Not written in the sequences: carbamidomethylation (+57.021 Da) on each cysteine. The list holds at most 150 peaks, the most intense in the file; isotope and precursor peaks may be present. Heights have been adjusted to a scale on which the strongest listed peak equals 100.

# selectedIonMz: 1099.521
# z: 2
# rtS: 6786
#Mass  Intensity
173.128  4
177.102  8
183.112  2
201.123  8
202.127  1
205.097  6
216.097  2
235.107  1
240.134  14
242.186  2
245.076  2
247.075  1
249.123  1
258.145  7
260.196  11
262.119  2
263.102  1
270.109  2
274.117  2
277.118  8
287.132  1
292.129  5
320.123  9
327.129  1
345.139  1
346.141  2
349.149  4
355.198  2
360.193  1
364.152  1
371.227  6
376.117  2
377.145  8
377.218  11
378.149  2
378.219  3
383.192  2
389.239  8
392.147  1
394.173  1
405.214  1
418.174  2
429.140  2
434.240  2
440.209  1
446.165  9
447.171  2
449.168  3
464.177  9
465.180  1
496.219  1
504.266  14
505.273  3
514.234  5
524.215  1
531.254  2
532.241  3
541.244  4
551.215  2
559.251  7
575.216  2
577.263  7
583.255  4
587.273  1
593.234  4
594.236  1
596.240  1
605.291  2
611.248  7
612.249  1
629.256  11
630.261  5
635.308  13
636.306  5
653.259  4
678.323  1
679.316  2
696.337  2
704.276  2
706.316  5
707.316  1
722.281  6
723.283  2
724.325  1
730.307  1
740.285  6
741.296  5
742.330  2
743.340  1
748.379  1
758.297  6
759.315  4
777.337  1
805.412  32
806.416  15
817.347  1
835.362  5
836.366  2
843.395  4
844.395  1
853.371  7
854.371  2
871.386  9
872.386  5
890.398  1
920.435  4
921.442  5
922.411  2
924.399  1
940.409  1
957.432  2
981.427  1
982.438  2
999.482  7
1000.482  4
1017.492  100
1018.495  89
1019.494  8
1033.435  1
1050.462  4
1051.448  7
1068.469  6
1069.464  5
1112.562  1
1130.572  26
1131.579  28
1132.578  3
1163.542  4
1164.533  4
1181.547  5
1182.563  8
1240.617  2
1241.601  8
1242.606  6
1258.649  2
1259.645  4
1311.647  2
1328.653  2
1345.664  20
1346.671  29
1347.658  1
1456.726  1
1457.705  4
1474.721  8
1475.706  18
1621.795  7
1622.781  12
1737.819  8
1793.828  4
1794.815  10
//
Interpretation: LSGFGDFESQLPDGLMDELK (99%)
Modifications: none | Elemental formula: C97H148N22O34S | Matched intensity: 76%
Fragment ions:
mz,ion
260.196,y2+
389.239,y3+
504.266,y4+
635.308,y5+
805.412,y7+
920.435,y8+
1017.492,y9+
1130.572,y10+
1345.664,y12+
1474.721,y13+
1621.795,y14+
1793.828,y16+
201.123,b2+
258.145,b3+
405.214,b4+
577.263,b6+
724.325,b7+
853.371,b8+
940.409,b9+
1068.469,b10+
1181.547,b11+
242.186,y2-H2O+
371.227,y3-H2O+
999.482,y9-H2O+
1112.562,y10-H2O+
1240.617,y11-H2O+
1241.601,y11-NH3+
1328.653,y12-NH3+
183.112,b2-H2O+
240.134,b3-H2O+
559.251,b6-H2O+
706.316,b7-H2O+
835.362,b8-H2O+
1050.462,b10-H2O+
1051.448,b10-NH3+
1163.542,b11-H2O+
1164.533,b11-NH3+
173.128,a2+
377.218,a4+
696.337,a7+
177.102,internal GF-CO
205.097,internal GF
216.097,internal SQ
235.107,internal DF-CO
245.076,internal DE
247.075,internal MD
249.123,internal FE-CO
262.119,internal GFG
263.102,internal DF
270.109,internal PDG
274.117,internal SGF-H2O
277.118,internal FE
292.129,internal SGF
320.123,internal FGD
327.129,internal ESQ-H2O
345.139,internal ESQ
346.141,internal FES-H2O
349.149,internal SGFG
364.152,internal FES
376.117,internal MDE
377.145,internal GFGD
383.192,internal LPDG
392.147,internal DFE
449.168,internal GDFE
514.234,internal PDGLM
629.256,internal PDGLMD
202.127,b2+ iso1
378.149,internal GFGD iso1
378.219,a4+ iso1
505.273,y4+ iso1
630.261,internal PDGLMD iso1
636.306,y5+ iso1
707.316,b7-H2O+ iso1
806.416,y7+ iso1
836.366,b8-H2O+ iso1
854.371,b8+ iso1
921.442,y8+ iso1
1000.482,y9-H2O+ iso1
1018.495,y9+ iso1
1019.494,y9+ iso2
1069.464,b10+ iso1
1131.579,y10+ iso1
1132.578,y10+ iso2
1242.606,y11-NH3+ iso1
1346.671,y12+ iso1

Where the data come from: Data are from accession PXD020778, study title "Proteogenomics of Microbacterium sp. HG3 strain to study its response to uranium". Sampled organism(s): Microbacterium sp. Sample details: strain: HG3. Proteins were cut into peptides with trypsin. Spectrometer: Q Exactive HF.